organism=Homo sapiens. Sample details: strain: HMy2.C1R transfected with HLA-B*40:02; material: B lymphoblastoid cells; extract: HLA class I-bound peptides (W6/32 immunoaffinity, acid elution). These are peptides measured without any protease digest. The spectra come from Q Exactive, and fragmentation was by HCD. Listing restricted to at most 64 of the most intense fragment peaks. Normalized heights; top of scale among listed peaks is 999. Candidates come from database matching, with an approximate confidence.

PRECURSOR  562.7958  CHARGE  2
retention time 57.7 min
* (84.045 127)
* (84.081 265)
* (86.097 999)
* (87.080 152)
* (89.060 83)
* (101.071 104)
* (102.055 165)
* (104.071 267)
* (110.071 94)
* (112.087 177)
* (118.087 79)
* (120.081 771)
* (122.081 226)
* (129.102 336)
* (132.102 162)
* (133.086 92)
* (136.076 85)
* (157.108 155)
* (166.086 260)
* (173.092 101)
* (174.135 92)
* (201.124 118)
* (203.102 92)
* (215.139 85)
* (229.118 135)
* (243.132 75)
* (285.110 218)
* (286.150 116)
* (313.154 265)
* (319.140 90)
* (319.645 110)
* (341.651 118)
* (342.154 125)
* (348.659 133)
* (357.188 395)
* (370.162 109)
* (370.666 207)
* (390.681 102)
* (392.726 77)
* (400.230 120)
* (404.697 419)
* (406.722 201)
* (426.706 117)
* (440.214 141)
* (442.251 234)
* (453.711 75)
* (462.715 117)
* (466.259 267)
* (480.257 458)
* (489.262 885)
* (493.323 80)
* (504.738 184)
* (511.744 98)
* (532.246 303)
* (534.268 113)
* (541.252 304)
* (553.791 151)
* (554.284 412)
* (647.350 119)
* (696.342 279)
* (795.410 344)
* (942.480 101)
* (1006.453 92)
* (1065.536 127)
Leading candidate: RERAAEVFF, very strong
Molecular formula: C51H77N15O14 | Theoretical neutral mass: 1123.5774 Da | Matched intensity: 34% | Cleavages seen: 5 of 8 | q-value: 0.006 | Organism: Homo sapiens | Order taken from the database: R1-E2, A4-E6
Fragment assignments: imm. F = 120.081 | b8++ = 480.257 | precursor-NH3++ = 554.284 | b6++ = 357.188 | b7-NH3 = 795.410 | b6-NH3 = 696.342 | y2 = 313.154 | y1 = 166.086 | b3 = 442.251 | b7++ = 406.722 | imm. R-NH3 = 112.087 | imm. E = 102.055 | precursor-H2O++ = 553.791 | imm. E-H2O = 84.045 | b2 = 286.150 | b8-NH3 = 942.480